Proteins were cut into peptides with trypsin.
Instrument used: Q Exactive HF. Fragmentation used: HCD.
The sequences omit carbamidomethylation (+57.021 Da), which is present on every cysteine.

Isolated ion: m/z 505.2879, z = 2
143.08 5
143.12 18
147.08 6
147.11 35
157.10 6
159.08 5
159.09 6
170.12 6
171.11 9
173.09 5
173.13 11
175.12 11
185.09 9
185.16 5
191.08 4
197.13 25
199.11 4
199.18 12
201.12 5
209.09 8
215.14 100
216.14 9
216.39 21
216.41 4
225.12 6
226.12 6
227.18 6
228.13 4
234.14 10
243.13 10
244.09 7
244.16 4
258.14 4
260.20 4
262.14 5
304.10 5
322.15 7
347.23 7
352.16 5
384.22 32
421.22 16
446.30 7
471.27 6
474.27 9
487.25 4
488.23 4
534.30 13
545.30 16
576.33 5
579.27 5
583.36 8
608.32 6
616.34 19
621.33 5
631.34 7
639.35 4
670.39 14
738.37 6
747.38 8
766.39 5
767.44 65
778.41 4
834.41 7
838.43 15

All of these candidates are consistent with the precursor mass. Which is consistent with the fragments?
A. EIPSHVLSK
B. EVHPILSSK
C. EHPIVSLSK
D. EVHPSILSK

Which one? A, EIPSHVLSK.

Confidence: near certain
Peak labels:
147.11  y1
157.10  int. PS-28
173.13  int. LS-28
185.09  int. PS
201.12  int. LS
215.14  a2
216.14  a2 isotope
225.12  b2-18
234.14  y2
243.13  b2
322.15  int. PSH
347.23  y3
384.22  y7(2+)
421.22  int. PSHV
446.30  y4
534.30  int. PSHVL
583.36  y5
621.33  int. PSHVLS
670.39  y6
767.44  y7